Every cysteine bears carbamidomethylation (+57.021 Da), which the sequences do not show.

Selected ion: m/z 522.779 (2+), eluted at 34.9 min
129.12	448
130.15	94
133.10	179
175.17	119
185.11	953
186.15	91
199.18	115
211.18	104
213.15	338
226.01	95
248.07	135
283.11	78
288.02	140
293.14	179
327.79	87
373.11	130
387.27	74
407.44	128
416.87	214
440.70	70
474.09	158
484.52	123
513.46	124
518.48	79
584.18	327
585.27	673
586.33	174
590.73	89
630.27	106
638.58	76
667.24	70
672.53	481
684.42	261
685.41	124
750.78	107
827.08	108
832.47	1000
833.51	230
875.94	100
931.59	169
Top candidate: IVCSPAELR - high, 99%
Mods: only the fixed ones | Formula: C44H77N13O14S | Calculated monoisotopic mass: 1043.5434 Da | Intensity explained: 57% | Backbone bonds with an ion: 6 of 8 | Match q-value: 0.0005 | Neutral mass: 1043.543 Da | Order not shown by the fragments: P5-E7
Marked peaks: 832.47 y7+, 185.11 a2+, 585.27 y5+, 672.53 y6+, 213.15 b2+, 833.51 y7+ 13C, 416.87 y7++, 293.14 y5++, 586.33 y5+ 13C, 931.59 y8+, 288.02 y2+, 373.11 b3+, 175.17 y1+

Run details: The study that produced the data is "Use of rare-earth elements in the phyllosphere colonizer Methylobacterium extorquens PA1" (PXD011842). The biological material was derived from Methylorubrum extorquens PA1. Sample conditions: strain: PA1; material: bacterial cells; setting: in planta (Arabidopsis thaliana phyllosphere). The sample was digested using trypsin. The fragmentation method was HCD, and the measurements were made on Orbitrap Fusion. The fragment scans are low resolution (about ±0.5 m/z).